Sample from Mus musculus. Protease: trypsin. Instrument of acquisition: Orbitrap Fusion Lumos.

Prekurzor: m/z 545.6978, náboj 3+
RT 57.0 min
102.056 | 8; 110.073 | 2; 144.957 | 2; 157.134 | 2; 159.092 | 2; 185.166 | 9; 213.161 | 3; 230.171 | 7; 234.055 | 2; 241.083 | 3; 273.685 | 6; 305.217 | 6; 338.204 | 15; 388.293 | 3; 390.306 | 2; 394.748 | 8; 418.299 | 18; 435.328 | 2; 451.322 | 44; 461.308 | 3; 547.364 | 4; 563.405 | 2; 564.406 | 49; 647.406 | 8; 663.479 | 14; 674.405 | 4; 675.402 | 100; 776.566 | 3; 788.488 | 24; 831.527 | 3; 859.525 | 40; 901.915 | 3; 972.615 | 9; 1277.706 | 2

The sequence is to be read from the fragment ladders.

At charge 3+, a precursor m/z of 545.6978 gives a neutral mass of 1634.072 Da.

In the y series, reading runs from the C-terminus and begins at water plus a proton (19.018):
y1 451.322: +432.304 = K(+304.21)
y2 564.406: +113.084 = L/I
y3 663.479: +99.073 = V
y4 776.566: +113.087 = L/I
MH+ - last y ion: 858.51 = an open gap

With a proton (1.007) as the starting point, the b ladder from the N-terminus reads:
b1 418.299: +417.292 = L/I with the terminal +304.21
b3 675.402: +257.103 = a gap that could be A + W, or C(+57.02) + P, or E + Q
b4 788.488: +113.086 = L/I
b5 859.525: +71.037 = A
b6 972.615: +113.090 = L/I
Whole peptide (MH+, less water) minus the last b ion: 644.45 = an open gap

So far the sequence reads (tmtpro)-L(257.103 Da)LALVLK(tmtpro), with masses in place of the unread parts. L = Leu or Ile.

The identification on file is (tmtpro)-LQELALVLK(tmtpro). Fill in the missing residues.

QE accounts for the 257.103 gap (calc. 257.101).
Total: 1634.063 Da calculated, 1634.072 Da from the precursor.

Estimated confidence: 0.99
Peak identities: y1+ = 451.32, y2+ = 564.41, y3+ = 663.48, y4+ = 776.57, b1+ = 418.30, b3+ = 675.40, b4+ = 788.49, b5+ = 859.53, b6+ = 972.62, a1+ = 390.31, a3+ = 647.41, a5+ = 831.53, internal LV-CO = 185.17, internal LV = 213.16, Imm-E = 102.06, cleaved tag = 305.22